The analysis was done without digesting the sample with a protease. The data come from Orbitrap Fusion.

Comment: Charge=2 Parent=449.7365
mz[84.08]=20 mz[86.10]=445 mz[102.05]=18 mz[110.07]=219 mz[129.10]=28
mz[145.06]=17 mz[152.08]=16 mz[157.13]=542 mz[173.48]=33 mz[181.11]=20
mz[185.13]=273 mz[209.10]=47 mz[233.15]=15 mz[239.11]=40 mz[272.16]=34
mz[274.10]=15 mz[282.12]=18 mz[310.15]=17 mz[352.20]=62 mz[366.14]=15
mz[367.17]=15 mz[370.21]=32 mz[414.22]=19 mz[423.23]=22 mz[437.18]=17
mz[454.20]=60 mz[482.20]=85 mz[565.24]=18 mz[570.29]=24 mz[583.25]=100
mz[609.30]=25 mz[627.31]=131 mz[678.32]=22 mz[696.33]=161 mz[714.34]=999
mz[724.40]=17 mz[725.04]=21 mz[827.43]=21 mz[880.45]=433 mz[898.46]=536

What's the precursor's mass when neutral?
Mass (neutral) 897.458 Da, computed as (m/z − 1.00728) × 2.

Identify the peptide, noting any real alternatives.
{"ALSGEAHTI": "firm"}

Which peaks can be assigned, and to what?
  86.10 imm L/I
  102.05 imm E
  110.07 imm H
  145.06 SG internal
  157.13 a2
  181.11 AH-CO internal
  185.13 b2
  209.10 AH internal
  233.15 y2
  239.11 HT internal
  272.16 b3
  274.10 SGE internal
  310.15 AHT internal
  352.20 y3-H2O
  370.21 y3
  414.22 y8(2+)
  423.23 y4-H2O
  570.29 y5
  609.30 y6-H2O
  627.31 y6
  696.33 y7-H2O
  714.34 y7
  827.43 y8
  898.46 parent

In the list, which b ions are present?
b2 and b3.

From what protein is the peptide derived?
Zinc finger BED domain-containing protein 5 (ZBED5, Q49AG3), residues 205 to 213.

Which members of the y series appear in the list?
y2, y3, y5, y6, y7 and y8.

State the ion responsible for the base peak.
m/z 714.34 = y7; the last 7 residues (SGEAHTI), charge 1+.